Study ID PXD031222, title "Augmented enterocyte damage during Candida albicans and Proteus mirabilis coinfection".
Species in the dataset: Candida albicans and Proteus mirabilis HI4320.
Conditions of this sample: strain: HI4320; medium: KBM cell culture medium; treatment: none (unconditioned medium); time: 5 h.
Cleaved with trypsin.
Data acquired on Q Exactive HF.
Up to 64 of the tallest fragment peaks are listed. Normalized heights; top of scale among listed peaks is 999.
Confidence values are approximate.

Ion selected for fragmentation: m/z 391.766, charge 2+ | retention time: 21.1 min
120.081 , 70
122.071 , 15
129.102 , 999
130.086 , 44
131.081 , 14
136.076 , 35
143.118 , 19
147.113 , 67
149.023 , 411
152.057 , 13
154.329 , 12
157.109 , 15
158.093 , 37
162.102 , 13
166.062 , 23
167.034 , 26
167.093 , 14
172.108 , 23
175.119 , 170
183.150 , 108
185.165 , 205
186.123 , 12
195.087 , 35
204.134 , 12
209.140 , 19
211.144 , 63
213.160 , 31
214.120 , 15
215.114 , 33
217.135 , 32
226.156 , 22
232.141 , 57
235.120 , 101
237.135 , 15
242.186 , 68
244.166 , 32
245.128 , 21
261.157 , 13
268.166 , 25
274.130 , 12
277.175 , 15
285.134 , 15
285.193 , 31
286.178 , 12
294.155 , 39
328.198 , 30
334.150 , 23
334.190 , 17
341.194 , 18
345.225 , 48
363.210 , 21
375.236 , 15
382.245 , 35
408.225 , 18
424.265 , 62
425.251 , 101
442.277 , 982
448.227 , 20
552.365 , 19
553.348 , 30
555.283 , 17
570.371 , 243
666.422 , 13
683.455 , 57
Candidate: VLKPLGR (99%)
Modifications: none; Monoisotopic mass: 781.5174 Da; Explained intensity: 47%; Protein: Quinone-dependent D-lactate dehydrogenase (dld, B4ETB6); Precursor neutral mass: 781.517 Da; Order not fixed by the main ion series: none
Fragment matches: 442.277 [y4], 570.371 [y5], 185.165 [a2], 175.119 [y1], 425.251 [y4-NH3], 242.186 [int LK], 211.144 [b4-NH3++], 424.265 [y4-H2O], 683.455 [y6], 232.141 [y2], 345.225 [y3], 158.093 [y1-NH3], 215.114 [y2-NH3], 213.160 [b2], 328.198 [y3-NH3], 553.348 [y5-NH3], 268.166 [int PLG], 226.156 [int KP], 277.175 [y5-NH3++], 157.109 [y1-H2O]